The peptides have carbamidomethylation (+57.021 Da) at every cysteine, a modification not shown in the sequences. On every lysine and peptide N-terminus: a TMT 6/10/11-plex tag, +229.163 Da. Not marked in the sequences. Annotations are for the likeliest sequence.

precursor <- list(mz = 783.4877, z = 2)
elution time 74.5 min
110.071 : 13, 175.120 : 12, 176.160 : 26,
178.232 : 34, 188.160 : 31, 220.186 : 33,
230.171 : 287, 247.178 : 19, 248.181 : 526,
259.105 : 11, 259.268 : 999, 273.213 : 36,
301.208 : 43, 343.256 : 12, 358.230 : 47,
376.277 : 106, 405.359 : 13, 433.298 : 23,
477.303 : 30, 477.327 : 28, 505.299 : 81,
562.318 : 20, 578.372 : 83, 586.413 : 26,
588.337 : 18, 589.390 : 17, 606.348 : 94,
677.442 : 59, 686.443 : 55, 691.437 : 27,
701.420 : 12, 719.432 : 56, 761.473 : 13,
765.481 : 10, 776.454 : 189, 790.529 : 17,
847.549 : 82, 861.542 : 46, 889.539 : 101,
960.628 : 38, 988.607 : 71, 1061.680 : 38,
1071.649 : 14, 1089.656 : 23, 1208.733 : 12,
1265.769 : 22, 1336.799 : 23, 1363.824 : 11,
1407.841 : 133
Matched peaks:
intact tag: 230.171
a_1: 273.213
b_1: 301.208
b_2: 358.230
y_1: 376.277
a_3: 477.303
y_2: 477.327
b_3: 505.299
y_3: 578.372
b_4-H2O: 588.337
b_4: 606.348
y_4: 677.442
a_5: 691.437
b_5-H2O: 701.420
b_5: 719.432
b_6: 776.454
y_5: 790.529
y_6: 847.549
a_7: 861.542
b_7: 889.539
y_7: 960.628
b_8: 988.607
y_8: 1061.680
b_9-H2O: 1071.649
b_9: 1089.656
y_10: 1265.769
Best hit: AGFTLGIVTTK (prob. 99%)
Modifications: only the fixed ones; Monoisotopic mass: 1564.9594 Da; Precursor error: +0.9 ppm; Source protein: Pyrophosphatase PpaX (ppaX, Q9JMQ2); Taxon: Bacillus subtilis

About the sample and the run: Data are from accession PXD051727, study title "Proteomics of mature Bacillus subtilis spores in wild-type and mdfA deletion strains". Organism(s): Bacillus subtilis PY79. Experimental condition: strain: PY79; material: mature spores; extract: high pH reversed-phase peptide fraction; fraction: 8. The protein sample was treated with trypsin for digestion. The peptides were measured on Orbitrap Fusion.